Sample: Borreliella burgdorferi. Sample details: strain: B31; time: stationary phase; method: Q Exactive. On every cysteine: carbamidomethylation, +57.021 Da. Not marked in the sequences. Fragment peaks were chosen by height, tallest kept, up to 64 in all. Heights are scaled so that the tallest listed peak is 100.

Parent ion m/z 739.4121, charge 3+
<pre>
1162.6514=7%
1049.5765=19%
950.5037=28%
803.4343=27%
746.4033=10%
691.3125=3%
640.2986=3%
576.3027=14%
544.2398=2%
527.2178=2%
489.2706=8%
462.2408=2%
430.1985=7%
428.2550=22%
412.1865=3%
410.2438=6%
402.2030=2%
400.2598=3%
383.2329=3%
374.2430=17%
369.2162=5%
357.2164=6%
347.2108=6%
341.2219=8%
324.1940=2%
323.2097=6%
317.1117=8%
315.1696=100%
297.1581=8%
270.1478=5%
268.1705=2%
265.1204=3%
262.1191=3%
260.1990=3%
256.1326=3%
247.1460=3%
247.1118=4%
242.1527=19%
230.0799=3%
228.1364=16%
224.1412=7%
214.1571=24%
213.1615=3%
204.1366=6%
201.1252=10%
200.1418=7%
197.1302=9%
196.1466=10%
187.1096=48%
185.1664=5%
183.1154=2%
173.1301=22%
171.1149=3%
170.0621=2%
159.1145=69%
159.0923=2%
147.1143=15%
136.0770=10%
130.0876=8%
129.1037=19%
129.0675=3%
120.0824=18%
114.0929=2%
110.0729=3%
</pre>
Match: no confident match